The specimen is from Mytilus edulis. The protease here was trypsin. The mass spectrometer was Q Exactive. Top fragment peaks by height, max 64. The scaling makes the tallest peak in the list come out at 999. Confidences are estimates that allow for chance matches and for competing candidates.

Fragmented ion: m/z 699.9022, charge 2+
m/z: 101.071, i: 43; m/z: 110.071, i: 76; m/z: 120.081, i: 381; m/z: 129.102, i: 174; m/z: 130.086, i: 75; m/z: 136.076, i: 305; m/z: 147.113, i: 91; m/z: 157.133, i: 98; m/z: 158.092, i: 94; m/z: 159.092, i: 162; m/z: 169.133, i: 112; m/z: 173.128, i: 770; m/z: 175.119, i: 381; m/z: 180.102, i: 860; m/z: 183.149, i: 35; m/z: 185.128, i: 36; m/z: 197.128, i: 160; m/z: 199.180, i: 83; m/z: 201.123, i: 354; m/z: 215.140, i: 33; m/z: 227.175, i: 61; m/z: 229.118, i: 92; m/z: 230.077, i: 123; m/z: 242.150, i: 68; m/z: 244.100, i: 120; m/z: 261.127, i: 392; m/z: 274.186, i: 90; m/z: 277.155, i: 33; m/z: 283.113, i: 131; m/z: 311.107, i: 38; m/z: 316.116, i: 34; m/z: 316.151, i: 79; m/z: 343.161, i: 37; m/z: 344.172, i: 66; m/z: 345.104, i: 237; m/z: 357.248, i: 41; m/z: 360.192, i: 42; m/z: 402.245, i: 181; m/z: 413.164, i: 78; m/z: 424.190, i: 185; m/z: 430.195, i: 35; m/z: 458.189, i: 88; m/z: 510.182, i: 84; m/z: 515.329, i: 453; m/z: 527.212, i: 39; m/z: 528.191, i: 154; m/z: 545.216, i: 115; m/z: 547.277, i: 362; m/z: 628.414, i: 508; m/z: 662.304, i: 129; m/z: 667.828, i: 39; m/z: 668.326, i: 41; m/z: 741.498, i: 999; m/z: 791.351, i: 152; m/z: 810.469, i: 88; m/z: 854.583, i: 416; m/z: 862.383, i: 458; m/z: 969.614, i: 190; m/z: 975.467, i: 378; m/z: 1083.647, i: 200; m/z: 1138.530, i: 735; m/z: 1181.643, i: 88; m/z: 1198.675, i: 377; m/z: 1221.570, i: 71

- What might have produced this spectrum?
  * SLDNDILILQVR, almost certain

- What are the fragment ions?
  * 101.071 = imm(Q)
* 158.092 = y1-NH3
* 173.128 = a2
* 175.119 = y1
* 199.180 = internal IL-CO
* 201.123 = b2
* 227.175 = internal IL
* 229.118 = internal LD
* 230.077 = internal DN
* 242.150 = internal LQ
* 274.186 = y2
* 316.151 = b3
* 343.161 = internal LDN
* 345.104 = internal DND
* 402.245 = y3
* 413.164 = b4-NH3
* 430.195 = b4
* 458.189 = internal LDND
* 515.329 = y4
* 527.212 = b5-H2O
* 528.191 = b5-NH3
* 545.216 = b5
* 628.414 = y5
* 741.498 = y6
* 854.583 = y7
* 969.614 = y8
* 1083.647 = y9
* 1181.643 = y10-NH3
* 1198.675 = y10
Probably co-isolated: IM(+15.99)YLAEDWWR [z=2] - b2 261.127, b3 424.190, y3 547.277, y4 662.304, y5 791.351, y6 862.383, y7 975.467, y8 1138.530